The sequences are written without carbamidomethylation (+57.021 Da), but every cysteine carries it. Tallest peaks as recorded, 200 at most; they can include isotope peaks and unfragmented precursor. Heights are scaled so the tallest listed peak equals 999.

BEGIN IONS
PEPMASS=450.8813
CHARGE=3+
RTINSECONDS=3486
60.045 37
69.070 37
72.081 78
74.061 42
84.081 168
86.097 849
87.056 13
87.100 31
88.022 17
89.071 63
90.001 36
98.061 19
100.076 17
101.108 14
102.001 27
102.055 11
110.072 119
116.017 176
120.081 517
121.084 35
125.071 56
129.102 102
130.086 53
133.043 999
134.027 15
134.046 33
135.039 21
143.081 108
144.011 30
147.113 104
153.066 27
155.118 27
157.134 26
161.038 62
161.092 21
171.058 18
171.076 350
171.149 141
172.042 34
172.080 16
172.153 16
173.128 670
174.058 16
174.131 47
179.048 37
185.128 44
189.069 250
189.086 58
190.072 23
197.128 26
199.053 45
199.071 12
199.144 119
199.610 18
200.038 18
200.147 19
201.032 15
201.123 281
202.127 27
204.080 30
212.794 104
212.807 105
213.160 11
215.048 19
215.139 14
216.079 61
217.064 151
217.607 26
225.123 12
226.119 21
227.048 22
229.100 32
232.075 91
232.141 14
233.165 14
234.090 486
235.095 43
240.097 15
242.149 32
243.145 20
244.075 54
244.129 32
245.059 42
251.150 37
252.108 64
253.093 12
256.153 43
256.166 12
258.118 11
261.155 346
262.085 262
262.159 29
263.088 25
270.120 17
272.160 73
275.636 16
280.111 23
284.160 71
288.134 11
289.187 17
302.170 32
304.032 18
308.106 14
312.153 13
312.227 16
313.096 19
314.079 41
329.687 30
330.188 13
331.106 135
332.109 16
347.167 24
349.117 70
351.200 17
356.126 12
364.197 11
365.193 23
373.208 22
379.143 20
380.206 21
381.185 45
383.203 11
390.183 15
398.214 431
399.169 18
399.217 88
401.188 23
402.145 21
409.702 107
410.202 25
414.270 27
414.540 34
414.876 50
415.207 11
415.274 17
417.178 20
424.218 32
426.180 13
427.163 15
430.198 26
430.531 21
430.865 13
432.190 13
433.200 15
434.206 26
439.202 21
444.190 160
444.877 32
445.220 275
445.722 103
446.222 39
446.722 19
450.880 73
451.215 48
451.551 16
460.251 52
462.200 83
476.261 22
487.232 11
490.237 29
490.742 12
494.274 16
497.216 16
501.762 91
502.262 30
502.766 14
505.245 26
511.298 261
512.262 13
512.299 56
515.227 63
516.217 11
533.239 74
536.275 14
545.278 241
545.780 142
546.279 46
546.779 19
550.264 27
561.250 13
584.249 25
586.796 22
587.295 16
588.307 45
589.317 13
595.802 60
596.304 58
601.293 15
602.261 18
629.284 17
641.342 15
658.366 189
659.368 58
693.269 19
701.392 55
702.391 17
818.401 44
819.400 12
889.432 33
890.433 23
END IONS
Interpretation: CTSIACFLHNK, confident, 99%
Modified residues: only the fixed ones; Mass error: +0.0 ppm; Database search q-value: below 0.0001; Organism: Cryptococcus neoformans; Precursor neutral mass: 1349.622 Da; Residues whose order the peaks leave open: none
Peak labels: 60.045: immonium S | 74.061: y1^2 | 84.081: immonium K-NH3 | 86.097: immonium L/I | 87.056: immonium N | 87.100: immonium L/I+i | 101.108: immonium K | 110.072: immonium H | 120.081: immonium F | 121.084: immonium F+i | 129.102: y1-H2O | 130.086: y1-NH3 | 133.043: a1 | 134.046: a1+i | 147.113: y1 | 157.134: int(IA-CO) | 161.092: int(TS-CO) | 171.076: int(TS-H2O) | 172.080: int(TS-H2O)+i | 173.128: int(SI-CO) | 174.131: int(SI-CO)+i | 185.128: int(IA) | 189.086: int(TS) | 199.610: y3^2 | 201.123: int(SI) | 202.127: int(SI)+i | 204.080: int(AC-CO) | 232.075: int(AC) | 234.090: a2 | 235.095: a2+i | 243.145: y2-H2O | 244.075: b2-H2O | 244.129: y2-NH3 | 251.150: int(LH) | 252.108: int(HN) | 256.153: y4^2 | 261.155: y2 | 262.085: b2 | 262.159: y2+i | 263.088: b2+i | 272.160: int(SIA) | 280.111: int(CF-CO) | 284.160: int(TSI-H2O) | 302.170: int(TSI) | 308.106: int(CF) | 329.687: y5^2 | 330.188: y5^2+i | 331.106: b3-H2O | 332.109: b3-H2O+i | 349.117: b3 | 365.193: int(LHN) | 373.208: int(TSIA) | 379.143: int(ACF) | 380.206: y3-H2O | 381.185: y3-NH3 | 398.214: y3 | 399.217: y3+i | 401.188: y6-NH3^2 | 409.702: y6^2 | 410.202: y6^2+i | 432.190: int(SIAC) | 434.206: a4 | 444.190: b4-H2O | 444.877: precursor-H2O^3 | 445.220: y7^2 | 445.722: y7^2+i | 446.222: y7^2+2i | 446.722: y7^2+3i | 450.880: precursor^3 | 451.215: precursor^3+i | 451.551: precursor^3+2i | 462.200: b4 | 494.274: y4-NH3 | 501.762: y8^2 | 502.262: y8^2+i | 502.766: y8^2+2i | 505.245: a5 | 511.298: y4 | 512.262: int(FLHN) | 512.299: y4+i | 515.227: b5-H2O | 533.239: b5 | 536.275: y9-H2O^2 | 545.278: y9^2 | 545.780: y9^2+i | 546.279: y9^2+2i | 546.779: y9^2+3i | 586.796: y10-H2O^2 | 587.295: y10-H2O^2+i | 595.802: y10^2 | 596.304: y10^2+i | 641.342: y5-NH3 | 658.366: y5 | 659.368: y5+i | 693.269: b6 | 818.401: y6 | 819.400: y6+i | 889.432: y7 | 890.433: y7+i

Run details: The analysed material came from Cryptococcus neoformans VNI. Experimental condition: strain: clinical isolate 2807 (VNI); material: cytoplasmic protein extract of yeast cells; medium: minimal medium. Cleaved with trypsin. The instrument was Q Exactive HF.